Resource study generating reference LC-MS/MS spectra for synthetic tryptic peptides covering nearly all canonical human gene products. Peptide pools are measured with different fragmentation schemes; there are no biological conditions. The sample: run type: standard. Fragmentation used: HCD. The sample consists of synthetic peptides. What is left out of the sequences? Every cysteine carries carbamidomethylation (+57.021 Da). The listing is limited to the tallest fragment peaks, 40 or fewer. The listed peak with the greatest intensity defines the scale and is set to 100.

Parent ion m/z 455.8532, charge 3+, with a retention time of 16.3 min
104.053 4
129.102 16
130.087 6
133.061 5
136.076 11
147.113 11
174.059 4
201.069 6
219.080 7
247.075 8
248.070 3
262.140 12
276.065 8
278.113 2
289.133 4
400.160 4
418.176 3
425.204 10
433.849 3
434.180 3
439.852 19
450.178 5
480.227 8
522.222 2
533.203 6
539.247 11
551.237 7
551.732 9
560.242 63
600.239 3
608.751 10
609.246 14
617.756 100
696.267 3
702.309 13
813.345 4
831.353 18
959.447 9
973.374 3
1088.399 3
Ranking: {"MDCKEYNYDK": 0.99}
Molecular formula: C57H84N14O21S2
Theoretical neutral mass: 1364.5377 Da
Bond coverage: 9 of 9
Precursor neutral mass: 1364.538 Da
Labelled peaks: 104.05 immonium M, 129.10 y1-H2O, 130.09 y1-NH3, 136.08 immonium Y, 147.11 y1, 219.08 a2, 247.08 b2, 248.07 int(DC-CO), 262.14 y2, 276.07 int(DC), 278.11 int(YN), 289.13 int(CK), 418.18 int(CKE), 425.20 y3, 450.18 precursor-NH3³⁺, 480.23 y7²⁺, 522.22 y4-NH3, 533.20 int(DCKE), 539.25 y4, 551.24 y8-H2O²⁺, 551.73 y8-NH3²⁺, 560.24 y8²⁺, 608.75 y9-H2O²⁺, 609.25 y9-NH3²⁺, 617.76 y9²⁺, 702.31 y5, 813.35 y6-H2O, 831.35 y6, 959.45 y7